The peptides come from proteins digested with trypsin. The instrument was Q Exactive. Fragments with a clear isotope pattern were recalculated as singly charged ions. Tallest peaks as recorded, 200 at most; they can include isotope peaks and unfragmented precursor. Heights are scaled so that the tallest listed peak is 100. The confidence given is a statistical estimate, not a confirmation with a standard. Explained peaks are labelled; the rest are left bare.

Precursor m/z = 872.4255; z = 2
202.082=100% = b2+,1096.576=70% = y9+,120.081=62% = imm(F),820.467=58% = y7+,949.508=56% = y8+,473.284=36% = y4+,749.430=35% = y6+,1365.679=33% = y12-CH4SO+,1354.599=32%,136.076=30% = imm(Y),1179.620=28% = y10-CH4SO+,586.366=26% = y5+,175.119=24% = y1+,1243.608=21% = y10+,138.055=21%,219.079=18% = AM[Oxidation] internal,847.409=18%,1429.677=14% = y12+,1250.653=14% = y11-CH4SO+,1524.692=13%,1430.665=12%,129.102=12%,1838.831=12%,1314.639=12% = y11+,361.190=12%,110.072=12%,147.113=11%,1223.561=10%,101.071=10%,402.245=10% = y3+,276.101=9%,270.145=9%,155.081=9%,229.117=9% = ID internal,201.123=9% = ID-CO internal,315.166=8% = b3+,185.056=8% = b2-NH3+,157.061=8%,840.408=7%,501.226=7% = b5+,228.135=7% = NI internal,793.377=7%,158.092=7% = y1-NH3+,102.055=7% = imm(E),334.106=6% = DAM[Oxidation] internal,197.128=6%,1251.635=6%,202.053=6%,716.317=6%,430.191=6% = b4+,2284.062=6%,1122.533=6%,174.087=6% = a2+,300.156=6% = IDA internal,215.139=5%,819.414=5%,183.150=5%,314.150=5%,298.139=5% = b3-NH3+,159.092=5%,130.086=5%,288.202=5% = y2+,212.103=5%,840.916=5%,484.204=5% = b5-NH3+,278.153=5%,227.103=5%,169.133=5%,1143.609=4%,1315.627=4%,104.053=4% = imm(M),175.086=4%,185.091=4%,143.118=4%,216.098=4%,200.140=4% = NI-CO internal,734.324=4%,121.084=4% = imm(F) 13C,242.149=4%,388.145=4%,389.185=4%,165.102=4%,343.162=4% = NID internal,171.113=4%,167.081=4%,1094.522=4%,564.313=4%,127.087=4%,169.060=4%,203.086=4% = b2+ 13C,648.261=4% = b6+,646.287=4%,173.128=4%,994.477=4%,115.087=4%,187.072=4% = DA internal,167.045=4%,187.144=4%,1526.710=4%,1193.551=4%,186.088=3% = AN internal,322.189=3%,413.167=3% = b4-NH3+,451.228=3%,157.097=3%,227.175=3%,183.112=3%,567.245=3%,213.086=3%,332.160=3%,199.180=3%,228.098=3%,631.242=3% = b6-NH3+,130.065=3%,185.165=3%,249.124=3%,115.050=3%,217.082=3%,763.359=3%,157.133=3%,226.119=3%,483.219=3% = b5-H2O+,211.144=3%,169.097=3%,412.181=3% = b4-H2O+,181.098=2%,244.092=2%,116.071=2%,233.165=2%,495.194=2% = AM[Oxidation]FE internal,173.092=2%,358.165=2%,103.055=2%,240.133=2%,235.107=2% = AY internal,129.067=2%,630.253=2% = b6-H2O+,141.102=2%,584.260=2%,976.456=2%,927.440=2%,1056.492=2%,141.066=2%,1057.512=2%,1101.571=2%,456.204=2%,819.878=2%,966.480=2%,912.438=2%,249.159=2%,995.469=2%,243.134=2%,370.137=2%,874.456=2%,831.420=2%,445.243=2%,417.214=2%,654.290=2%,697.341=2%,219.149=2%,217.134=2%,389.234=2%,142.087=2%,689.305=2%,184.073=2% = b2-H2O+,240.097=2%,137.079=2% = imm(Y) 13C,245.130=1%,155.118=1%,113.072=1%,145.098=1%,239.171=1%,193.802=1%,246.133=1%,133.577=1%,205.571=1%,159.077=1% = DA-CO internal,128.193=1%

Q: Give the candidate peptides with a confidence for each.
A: SNIDAM[Oxidation]FEAYIANLR
Confidence: 99%

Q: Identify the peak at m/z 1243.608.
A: It is y10+ at m/z 1243.608: the last 10 residues (MFEAYIANLR), charge 1+.

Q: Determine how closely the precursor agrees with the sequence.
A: Since the calculated m/z is 872.4222, the error works out to +3.8 ppm.